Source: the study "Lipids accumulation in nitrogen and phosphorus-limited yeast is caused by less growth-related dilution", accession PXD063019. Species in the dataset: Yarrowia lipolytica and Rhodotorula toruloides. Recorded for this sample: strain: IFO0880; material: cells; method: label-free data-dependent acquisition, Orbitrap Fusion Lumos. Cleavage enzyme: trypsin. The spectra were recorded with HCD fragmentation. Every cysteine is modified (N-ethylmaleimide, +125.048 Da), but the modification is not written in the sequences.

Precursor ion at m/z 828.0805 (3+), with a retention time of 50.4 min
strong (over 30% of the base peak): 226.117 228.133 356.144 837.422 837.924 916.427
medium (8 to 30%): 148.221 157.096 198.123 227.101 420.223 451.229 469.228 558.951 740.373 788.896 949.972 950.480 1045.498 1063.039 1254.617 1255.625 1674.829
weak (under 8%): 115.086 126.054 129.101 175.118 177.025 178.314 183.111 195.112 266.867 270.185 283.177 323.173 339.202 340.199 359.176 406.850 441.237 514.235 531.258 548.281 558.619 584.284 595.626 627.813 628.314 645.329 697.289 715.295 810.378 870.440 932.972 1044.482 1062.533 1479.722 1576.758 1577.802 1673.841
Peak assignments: a2 (129.10), b2 (157.10), y1 (175.12), b3 (228.13), int(QPL) (339.20), b4 (359.18), int(PQPP) (420.22), int(PQPQ) (451.23), y8-17^2+ (514.24), int(PQPQP) (548.28), b6 (584.28), y10^2+ (627.81), y10^2+ M+1 (628.31), int(PQPQPP) (645.33), y12^2+ (740.37), y13^2+ (788.90), y14^2+ (837.42), y14^2+ M+1 (837.92), y7 (916.43), y16^2+ (949.97), y16^2+ M+1 (950.48), y8 (1044.48), y18^2+ (1062.53), y10 (1254.62), y10 M+1 (1255.63), y12 (1479.72), y13 (1576.76), y14 (1673.84)
Interpretation: GVAMPQPQPPPQPLQPSHEQYR, 99%
Mods: none | Monoisotopic mass: 2481.2223 Da | Matched intensity: 63% | Bond coverage: 11 of 21 | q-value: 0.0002